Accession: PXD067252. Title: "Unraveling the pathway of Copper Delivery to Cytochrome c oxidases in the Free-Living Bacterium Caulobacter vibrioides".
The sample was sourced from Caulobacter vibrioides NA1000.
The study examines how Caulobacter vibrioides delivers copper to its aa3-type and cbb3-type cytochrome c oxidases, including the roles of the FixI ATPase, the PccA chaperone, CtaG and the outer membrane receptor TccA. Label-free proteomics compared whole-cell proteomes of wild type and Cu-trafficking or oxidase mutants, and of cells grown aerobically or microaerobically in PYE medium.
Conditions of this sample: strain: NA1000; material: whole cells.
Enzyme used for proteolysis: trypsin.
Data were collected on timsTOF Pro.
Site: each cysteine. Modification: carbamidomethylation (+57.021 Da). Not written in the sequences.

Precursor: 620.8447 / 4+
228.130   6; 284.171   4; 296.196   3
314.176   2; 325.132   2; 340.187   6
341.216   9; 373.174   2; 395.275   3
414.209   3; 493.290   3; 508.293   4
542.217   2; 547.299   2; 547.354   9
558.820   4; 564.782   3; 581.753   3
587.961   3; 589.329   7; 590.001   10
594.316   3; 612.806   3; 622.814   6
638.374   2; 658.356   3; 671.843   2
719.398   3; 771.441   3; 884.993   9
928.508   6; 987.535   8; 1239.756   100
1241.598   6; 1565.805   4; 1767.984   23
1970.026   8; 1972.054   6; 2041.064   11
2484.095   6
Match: LNLVADSPELLEAKPEHIQVHK, probable
Mods: none; Elemental formula: C111H182N30O34; Monoisotopic mass: 2479.3435 Da; Precursor error: +2.5 ppm; Explained intensity: 31%; Backbone bonds with an ion: 9 of 21; Protein: M61 glycyl aminopeptidase (CCNA_03146, A0A0H3CCH2); Residues: 248-269; Protein's organism: Caulobacter vibrioides; Precursor neutral mass: 2479.350 Da; Residues the ladder does not order: L1-N2, A5-S7, P8-E9, E12-K14, P15-I18, Q19-V20, H21-K22
Fragment matches:
m/z 228.130: b2
m/z 284.171: y2
m/z 340.187: internal PEL
m/z 341.216: b3
m/z 373.174: internal VADS
m/z 493.290: y4-H2O
m/z 590.001: y15³⁺
m/z 658.356: y11²⁺
m/z 771.441: y13²⁺
m/z 987.535: y8
m/z 1767.984: y15
m/z 1970.026: b18
m/z 2041.064: y18